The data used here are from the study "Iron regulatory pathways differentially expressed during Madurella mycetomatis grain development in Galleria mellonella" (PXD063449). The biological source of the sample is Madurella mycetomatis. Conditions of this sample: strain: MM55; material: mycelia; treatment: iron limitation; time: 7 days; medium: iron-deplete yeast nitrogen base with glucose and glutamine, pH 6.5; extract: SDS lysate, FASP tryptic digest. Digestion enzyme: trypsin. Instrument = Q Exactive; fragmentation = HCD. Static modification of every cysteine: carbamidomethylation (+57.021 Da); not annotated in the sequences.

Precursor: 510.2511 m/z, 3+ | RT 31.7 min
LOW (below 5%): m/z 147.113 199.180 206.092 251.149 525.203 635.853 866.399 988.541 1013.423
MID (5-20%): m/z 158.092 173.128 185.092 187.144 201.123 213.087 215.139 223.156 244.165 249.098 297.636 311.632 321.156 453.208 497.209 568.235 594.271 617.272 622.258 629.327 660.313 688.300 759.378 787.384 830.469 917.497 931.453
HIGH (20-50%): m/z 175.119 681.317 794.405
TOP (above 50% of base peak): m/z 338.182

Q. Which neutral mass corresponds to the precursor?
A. Neutral mass: 1527.731 Da; formula: (m/z − 1.00728) × 3.

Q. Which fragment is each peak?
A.
175.119,y(1) +R
338.182,y(2) +Y
453.208,y(3) +D
568.235,y(4) +D
681.317,y(5) +I
794.405,y(6) +I
931.453,y(7) +H
158.092,y(1)-NH3
321.156,y(2)-NH3
185.092,int(PD-CO)
213.087,int(PD)
223.156,int(HI-CO)
251.149,int(HI)
622.258,int(PDGSQH)

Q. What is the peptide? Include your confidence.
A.
1) LPDGSQHIIDDYR 99%

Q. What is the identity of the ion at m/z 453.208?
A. The m/z 453.208 peak is y(3), meaning the last 3 residues (DYR), charge 1+.

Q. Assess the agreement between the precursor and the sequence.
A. The mass error is -0.2 ppm, as the calculated m/z is 510.2512.

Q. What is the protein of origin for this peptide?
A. Dolichyl-diphosphooligosaccharide--protein glycosyltransferase subunit STT3 (MMYC01_200533, A0A175WJ91), residues 515 to 527.